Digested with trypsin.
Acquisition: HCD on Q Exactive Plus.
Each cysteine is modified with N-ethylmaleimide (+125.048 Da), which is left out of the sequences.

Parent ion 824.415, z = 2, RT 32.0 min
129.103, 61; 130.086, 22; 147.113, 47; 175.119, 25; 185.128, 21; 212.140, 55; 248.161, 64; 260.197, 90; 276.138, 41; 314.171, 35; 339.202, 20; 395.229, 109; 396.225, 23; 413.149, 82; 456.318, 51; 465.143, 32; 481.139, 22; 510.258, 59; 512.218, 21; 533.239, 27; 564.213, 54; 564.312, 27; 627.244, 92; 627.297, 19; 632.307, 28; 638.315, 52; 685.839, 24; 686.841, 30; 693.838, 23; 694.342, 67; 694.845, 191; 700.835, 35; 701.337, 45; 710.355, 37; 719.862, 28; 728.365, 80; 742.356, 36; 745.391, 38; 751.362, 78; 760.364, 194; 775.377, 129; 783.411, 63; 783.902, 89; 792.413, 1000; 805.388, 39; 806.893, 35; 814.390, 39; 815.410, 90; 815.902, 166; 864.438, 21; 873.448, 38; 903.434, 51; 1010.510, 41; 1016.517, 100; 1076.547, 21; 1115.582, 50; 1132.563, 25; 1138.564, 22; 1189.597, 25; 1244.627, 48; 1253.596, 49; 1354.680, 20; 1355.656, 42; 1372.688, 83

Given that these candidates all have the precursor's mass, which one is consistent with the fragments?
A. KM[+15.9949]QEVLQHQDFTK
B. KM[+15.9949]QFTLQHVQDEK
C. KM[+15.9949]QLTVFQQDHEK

Best fit: A

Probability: 99%
Marked peaks: 147.11 is y1, 248.16 is y2, 395.23 is y3, 510.26 is y4, 638.32 is y5, 775.38 is y6, 903.43 is y7, 1016.52 is y8, 1115.58 is y9, 1244.63 is y10, 1372.69 is y11, 686.84 is y11²⁺, 760.36 is y12²⁺, 276.14 is b2, 533.24 is b4, 632.31 is b5, 745.39 is b6, 873.45 is b7, 1010.51 is b8, 1138.56 is b9, 1253.60 is b10, 627.30 is b10²⁺, 700.84 is b11²⁺, 751.36 is b12²⁺, 129.10 is y1-H2O, 130.09 is y1-NH3, 1354.68 is y11-H2O, 1355.66 is y11-NH3, 212.14 is b2-CH4SO, 728.37 is b6-NH3, 1189.60 is b10-CH4SO, 742.36 is b12-H2O²⁺, 792.41 is parent-CH4SO²⁺, 815.41 is parent-H2O²⁺, 815.90 is parent-NH3²⁺, 701.34 is b11²⁺ 13C